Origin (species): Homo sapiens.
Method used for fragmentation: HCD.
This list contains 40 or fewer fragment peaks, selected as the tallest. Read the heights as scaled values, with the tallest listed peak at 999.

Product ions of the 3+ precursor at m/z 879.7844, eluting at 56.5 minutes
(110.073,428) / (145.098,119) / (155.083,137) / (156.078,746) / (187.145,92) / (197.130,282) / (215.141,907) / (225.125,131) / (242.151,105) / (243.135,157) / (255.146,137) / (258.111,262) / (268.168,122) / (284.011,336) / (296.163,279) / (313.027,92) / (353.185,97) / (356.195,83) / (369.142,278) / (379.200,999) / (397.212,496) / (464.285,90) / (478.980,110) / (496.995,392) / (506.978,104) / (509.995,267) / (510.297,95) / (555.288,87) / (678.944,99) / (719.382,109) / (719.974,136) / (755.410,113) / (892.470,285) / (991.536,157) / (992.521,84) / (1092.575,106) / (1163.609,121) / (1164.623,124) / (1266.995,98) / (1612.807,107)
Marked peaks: 215.141 a2, 156.078 y1, 397.212 b4-H2O, 110.073 H immonium, 892.470 y8, 296.163 b3-H2O, 258.111 internal QE, 243.135 b2, 991.536 y9, 255.146 y2, 225.125 b2-H2O, 755.410 y7, 242.151 internal LQ, 510.297 b5-H2O, 555.288 y5, 356.195 y3
Likeliest peptide: EIATLQEQLMTSEATVHSLQATVH, probability 90%
Modified residues: none; Molecular formula: C112H185N31O40S; Cleavages seen: 8 of 23; From protein: Vimentin-type intermediate filament-associated coiled-coil protein (VMAC, Q2NL98); Organism: Homo sapiens; Order not shown by the fragments: E1-I2, A3-T15, S18-L19, Q20-A21